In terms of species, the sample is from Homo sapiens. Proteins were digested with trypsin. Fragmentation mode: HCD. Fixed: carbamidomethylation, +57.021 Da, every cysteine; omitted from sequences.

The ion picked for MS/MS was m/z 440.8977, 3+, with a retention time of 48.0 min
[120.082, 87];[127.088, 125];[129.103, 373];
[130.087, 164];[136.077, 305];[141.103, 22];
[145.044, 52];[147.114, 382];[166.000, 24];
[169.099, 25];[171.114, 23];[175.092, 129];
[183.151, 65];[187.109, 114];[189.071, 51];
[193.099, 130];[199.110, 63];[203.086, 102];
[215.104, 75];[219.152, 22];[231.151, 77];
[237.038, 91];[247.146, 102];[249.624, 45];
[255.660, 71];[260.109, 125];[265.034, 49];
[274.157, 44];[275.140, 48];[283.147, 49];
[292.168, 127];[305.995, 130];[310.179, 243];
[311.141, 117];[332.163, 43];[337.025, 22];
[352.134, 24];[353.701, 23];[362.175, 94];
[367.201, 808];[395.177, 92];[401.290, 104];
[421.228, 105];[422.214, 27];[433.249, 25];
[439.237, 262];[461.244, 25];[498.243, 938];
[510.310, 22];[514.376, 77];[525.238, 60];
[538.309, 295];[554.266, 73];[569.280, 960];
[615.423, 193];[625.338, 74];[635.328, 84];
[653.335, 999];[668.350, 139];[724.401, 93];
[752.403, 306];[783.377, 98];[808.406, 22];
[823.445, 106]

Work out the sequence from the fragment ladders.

Given a precursor m/z of 440.8977 and a charge of 3+, the neutral mass equals 1319.671 Da.

y-ion series, C-terminus onward, starting at 19.018 (water plus a proton):
y1 147.114: +128.096 = K
y2 310.179: +163.065 = Y
y3 367.201: +57.022 = G
y4 498.243: +131.042 = M
y5 569.280: +71.037 = A
y6 668.350: +99.070 = V
y7 783.377: +115.027 = D
Difference between MH+ and the last y ion: 537.30 = a gap, left open

From the N-terminus, the b series, with one proton (1.007) as its origin:
b2 292.168: +291.161 = a gap (could be K + Y, in either order)
b3 439.237: +147.069 = F
b4 538.309: +99.072 = V
b5 653.335: +115.026 = D
b6 752.403: +99.068 = V
b7 823.445: +71.042 = A

Partial sequence: {291.161}FVDVAMGYK.

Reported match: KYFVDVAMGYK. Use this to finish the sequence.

291.161: KY, 291.158 by calculation
Its calculated mass is 1319.658 Da, and the precursor gives 1319.671.

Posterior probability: 0.99
Assignments: 653.335 is b5, 569.280 is y5, 498.243 is y4, 367.201 is y3, 147.114 is y1, 129.103 is y1-H2O, 752.403 is b6, 136.077 is imm(Y), 538.309 is b4, 439.237 is b3, 310.179 is y2, 130.087 is y1-NH3, 668.350 is y6, 175.092 is AM-CO internal, 292.168 is b2, 260.109 is AMG internal, 311.141 is YF internal, 187.109 is VD-CO internal, 823.445 is b7, 421.228 is b3-H2O, 203.086 is AM internal, 247.146 is FV internal, 783.377 is y7, 362.175 is FVD internal, 120.082 is imm(F), 635.328 is b5-H2O, 215.104 is VD internal, 625.338 is a5, 525.238 is YFVD internal, 189.071 is MG internal, 283.147 is YF-CO internal, 275.140 is b2-NH3, 249.624 is y4++, 274.157 is b2-H2O, 422.214 is b3-NH3, 461.244 is FVDV internal, 352.134 is MGY internal, 171.114 is VA internal, 219.152 is FV-CO internal, 510.310 is a4